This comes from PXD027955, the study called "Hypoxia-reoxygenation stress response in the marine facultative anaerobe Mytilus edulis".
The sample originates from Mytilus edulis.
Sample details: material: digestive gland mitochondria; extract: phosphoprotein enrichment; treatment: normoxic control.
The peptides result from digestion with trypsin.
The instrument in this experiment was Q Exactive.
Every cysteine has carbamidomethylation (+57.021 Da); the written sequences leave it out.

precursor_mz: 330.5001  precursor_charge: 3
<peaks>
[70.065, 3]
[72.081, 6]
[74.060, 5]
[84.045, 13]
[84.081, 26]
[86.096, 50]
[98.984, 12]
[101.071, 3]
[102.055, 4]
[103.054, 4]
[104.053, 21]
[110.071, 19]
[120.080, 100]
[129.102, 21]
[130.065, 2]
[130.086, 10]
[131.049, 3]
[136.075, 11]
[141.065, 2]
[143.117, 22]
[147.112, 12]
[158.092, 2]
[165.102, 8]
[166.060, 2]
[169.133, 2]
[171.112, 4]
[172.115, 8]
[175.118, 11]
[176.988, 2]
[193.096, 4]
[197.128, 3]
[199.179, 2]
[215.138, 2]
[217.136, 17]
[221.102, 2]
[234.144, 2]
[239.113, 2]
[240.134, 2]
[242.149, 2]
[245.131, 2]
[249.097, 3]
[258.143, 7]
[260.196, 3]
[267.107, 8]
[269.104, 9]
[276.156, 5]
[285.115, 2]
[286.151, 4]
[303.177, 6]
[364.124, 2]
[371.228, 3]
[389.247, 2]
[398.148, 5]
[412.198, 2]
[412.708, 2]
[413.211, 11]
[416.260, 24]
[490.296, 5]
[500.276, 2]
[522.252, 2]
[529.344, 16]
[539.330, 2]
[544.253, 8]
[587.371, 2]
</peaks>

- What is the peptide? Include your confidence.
    FQGLMHEK, 98%

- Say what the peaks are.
  120.080 is imm F, 86.096 is imm L/I, 84.081 is imm K-NH3, 143.117 is int GL-CO, 104.053 is imm M, 129.102 is y1-H2O, 110.071 is imm H, 217.136 is int LM-CO, 84.045 is imm E-H2O, 147.112 is y1, 413.211 is y3, 130.086 is y1-NH3, 269.104 is int MH, 544.253 is y4, 267.107 is int HE, 258.143 is y2-H2O, 74.060 is y1 2+, 398.148 is int MHE, 276.156 is y2, 102.055 is imm E, 171.112 is int GL, 249.097 is int HE-H2O, 101.071 is imm Q, 239.113 is int HE-CO, 245.131 is int LM, 412.708 is y7-H2O 2+

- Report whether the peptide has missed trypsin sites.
  No site was missed.

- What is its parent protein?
  Protein NipSnap homolog 1,Protein NipSnap homolog 2,Protein NipSnap (MEDL_43169, A0A8S3TA08), residues 184 to 191; it is shared, with other genes numbering 1.

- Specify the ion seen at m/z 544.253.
  The peak at m/z 544.253 belongs to y4, i.e. the last 4 residues (MHEK), charge 1+.

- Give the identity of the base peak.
  The peak at m/z 120.080 is assigned to imm F, which represents the immonium ion of phenylalanine.